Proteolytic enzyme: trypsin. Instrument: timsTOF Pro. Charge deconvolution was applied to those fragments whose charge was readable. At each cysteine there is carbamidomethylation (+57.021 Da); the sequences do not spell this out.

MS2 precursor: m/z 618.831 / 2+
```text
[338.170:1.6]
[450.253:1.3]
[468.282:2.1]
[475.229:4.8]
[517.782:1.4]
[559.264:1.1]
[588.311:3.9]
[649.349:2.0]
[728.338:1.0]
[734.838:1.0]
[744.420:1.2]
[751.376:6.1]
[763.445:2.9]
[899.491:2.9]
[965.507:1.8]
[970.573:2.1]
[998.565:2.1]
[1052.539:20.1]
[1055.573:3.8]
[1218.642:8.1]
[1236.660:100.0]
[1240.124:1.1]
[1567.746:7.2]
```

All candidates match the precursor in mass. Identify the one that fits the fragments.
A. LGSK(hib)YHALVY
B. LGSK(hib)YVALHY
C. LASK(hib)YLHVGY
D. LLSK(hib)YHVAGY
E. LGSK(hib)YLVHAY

Answer C: LASK(hib)YLHVGY. Compare the matched b and y ions: 1 for A, 1 for B, 10 for C, 2 for D and 1 for E.

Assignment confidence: 0.90
Identified fragments: 1236.66 -> p; 1052.54 -> y8; 751.38 -> y6; 475.23 -> y4; 588.31 -> y5; 899.49 -> b7; 468.28 -> b4-H2O; 970.57 -> a8; 998.57 -> b8; 649.35 -> b5; 965.51 -> y7; 338.17 -> y3; 450.25 -> b7++; 744.42 -> b6-H2O